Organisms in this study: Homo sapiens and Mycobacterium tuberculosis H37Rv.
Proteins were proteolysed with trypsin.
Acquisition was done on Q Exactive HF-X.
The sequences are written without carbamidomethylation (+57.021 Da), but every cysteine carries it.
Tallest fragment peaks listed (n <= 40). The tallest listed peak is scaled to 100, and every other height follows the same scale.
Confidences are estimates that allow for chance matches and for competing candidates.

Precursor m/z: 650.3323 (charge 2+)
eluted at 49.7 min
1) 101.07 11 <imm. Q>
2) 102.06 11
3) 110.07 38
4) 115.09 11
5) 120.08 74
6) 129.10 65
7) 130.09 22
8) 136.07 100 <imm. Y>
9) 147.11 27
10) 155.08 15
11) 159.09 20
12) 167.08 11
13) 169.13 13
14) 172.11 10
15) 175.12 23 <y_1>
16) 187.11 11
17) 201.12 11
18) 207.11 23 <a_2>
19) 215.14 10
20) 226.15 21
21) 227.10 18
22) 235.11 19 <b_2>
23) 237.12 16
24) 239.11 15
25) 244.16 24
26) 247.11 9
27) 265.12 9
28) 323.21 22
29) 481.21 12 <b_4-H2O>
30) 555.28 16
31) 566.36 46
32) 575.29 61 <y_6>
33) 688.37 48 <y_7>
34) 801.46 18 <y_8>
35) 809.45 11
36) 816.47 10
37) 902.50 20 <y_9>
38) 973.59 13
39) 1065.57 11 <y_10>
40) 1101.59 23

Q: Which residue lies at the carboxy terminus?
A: Arginine, R.

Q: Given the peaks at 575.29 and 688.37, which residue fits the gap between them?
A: The spacing comes out at 113.08. That corresponds to leucine or isoleucine (L/I), residue mass 113.08.

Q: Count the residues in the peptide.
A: Number of residues: 12.

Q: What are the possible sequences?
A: AYYTLIGASGQR (highly likely, 90%)

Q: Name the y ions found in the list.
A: y1, y6, y7, y8, y9 and y10.